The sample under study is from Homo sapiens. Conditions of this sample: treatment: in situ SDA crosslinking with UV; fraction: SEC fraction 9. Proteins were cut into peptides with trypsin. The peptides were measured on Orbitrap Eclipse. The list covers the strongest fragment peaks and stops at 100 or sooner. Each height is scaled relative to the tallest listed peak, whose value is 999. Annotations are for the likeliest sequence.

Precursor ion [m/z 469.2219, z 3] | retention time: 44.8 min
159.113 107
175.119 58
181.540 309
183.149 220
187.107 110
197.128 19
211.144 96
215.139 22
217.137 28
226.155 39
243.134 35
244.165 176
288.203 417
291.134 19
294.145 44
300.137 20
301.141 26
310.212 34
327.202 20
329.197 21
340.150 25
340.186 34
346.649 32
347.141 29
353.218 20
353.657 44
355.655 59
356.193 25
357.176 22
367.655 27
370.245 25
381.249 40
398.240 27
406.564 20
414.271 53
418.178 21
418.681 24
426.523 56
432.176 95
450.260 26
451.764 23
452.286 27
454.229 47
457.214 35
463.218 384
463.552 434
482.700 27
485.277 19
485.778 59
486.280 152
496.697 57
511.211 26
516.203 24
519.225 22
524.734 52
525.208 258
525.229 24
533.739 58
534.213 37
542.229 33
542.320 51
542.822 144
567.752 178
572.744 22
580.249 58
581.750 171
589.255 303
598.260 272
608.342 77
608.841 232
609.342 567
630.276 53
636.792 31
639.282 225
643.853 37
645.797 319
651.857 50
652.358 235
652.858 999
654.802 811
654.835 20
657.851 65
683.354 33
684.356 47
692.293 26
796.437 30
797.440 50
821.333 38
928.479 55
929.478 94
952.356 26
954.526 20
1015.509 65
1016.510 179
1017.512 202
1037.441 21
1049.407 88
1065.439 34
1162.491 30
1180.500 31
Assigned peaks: 244.165 [y2 +PK]; 414.271 [y4 +GL]; 355.655 [y6²⁺ +E(ca)E]; 533.739 [y9²⁺ +NLE]; 598.260 [y10²⁺ +E]; 654.802 [y11²⁺ +L]; 211.144 [b2 +PL]; 340.186 [b3 +E]; 454.229 [b4 +N]; 1049.407 [b9]; 1162.491 [b10 +L]; 226.155 [y2-H2O]; 692.293 [y6-H2O]; 346.649 [y6-H2O²⁺]; 347.141 [y6-NH3²⁺]; 821.333 [y7-H2O]; 524.734 [y9-H2O²⁺]; 525.229 [y9-NH3²⁺]; 589.255 [y10-H2O²⁺]; 645.797 [y11-H2O²⁺]; 183.149 [a2]; 463.218 [p-H2O³⁺]; 357.176 [int(LEN)]; 463.552 [p-H2O³⁺ iso1]
First choice: PLENLEEEGLPK + a calcium ion in place of two protons (+37.947 Da) (site open)
How sure: high, 90%
Measured neutral mass: 1404.644 Da